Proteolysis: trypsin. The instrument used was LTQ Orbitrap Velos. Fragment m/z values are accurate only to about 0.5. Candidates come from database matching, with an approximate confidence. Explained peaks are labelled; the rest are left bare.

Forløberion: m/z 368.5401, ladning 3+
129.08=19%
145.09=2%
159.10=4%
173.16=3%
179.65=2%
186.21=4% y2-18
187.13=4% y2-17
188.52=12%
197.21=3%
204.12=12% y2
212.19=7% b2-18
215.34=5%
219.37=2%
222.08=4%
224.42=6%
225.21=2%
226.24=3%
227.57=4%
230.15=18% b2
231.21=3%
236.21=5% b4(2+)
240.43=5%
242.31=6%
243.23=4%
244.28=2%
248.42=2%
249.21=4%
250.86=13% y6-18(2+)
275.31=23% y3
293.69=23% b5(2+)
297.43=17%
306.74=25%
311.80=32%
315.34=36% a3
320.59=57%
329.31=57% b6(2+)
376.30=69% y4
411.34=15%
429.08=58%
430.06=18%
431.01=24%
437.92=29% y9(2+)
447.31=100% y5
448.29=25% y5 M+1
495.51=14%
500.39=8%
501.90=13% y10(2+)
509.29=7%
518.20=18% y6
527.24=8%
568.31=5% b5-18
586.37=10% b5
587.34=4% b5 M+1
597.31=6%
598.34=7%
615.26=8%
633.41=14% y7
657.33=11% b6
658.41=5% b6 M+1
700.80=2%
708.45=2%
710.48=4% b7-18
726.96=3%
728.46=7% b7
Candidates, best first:
  TKLQDAATAGK: 99%
Mods: none; Calculated mass: 1102.5982 Da; Measured neutral mass: 1102.598 Da